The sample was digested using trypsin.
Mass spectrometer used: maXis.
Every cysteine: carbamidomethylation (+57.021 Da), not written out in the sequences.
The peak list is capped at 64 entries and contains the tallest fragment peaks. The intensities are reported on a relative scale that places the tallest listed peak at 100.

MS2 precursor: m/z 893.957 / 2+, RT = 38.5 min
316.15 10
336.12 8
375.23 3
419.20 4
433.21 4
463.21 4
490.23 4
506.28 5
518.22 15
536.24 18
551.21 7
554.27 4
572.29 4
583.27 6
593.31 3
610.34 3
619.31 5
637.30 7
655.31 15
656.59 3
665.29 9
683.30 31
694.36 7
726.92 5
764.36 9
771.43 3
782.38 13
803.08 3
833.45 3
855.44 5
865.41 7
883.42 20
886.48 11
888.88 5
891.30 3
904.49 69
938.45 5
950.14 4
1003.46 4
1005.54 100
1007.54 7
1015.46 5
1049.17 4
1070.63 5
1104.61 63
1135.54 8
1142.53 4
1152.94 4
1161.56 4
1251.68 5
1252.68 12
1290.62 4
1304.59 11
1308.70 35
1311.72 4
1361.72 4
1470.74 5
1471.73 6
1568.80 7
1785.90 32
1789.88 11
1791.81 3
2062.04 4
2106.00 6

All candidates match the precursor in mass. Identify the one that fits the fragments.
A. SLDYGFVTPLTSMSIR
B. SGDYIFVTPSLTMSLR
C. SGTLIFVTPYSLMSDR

A

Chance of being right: 0.99
Peak labels:
y3 375.23
y4 506.28
y5 593.31
y6 694.36
y8 904.49
y9 1005.54
y10 1104.61
y11 1251.68
y12 1308.70
b3 316.15
b5 536.24
b6 683.30
b7 782.38
b8 883.42
y8-H2O 886.48
y14-H2O 1568.80
b5-H2O 518.22
b6-H2O 665.29
b7-H2O 764.36
b8-H2O 865.41
a6 655.31
int. DYG 336.12
int. LTSM 433.21